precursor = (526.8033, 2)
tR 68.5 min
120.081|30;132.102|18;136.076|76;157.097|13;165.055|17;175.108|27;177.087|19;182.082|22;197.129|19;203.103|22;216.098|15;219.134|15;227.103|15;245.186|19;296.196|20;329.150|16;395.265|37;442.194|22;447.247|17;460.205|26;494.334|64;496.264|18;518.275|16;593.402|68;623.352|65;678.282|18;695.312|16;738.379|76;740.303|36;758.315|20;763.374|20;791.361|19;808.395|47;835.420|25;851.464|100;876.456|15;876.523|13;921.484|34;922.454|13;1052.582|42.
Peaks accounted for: 177.087 = y2 | 460.205 = y5 | 197.129 = b2 | 296.196 = b3 | 395.265 = b4 | 494.334 = b5 | 593.402 = b6 | 876.523 = b9 | 216.098 = y3-H2O | 442.194 = y5-H2O
Ranked matches:
1. VPVVVVPEGSA [secure, 99%]
Chemical formula: C48H81N11O15 | Mass error: +0.7 ppm | Order taken from the database: V1-P2, P7-G9, S10-A11

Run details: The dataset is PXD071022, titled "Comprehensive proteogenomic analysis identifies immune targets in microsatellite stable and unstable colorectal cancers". This one is from Homo sapiens. Frozen tumour tissue was homogenised and lysed in CHAPS. MHC I complexes were immunoprecipitated with W6/32, eluted with acid and peptides desalted on C18 stage tips. Runs used a nanoLC Aurora 25 cm C18 column with a 106 min gradient on an Orbitrap Ascend in DDA mode. Conditions of this sample: material: primary tumor tissue (colon); clinical group: colorectal adenocarcinoma; extract: HLA class I peptides (W6/32 immunoprecipitation). The peptides were measured without protease digestion. What were the spectra measured on? Orbitrap Ascend.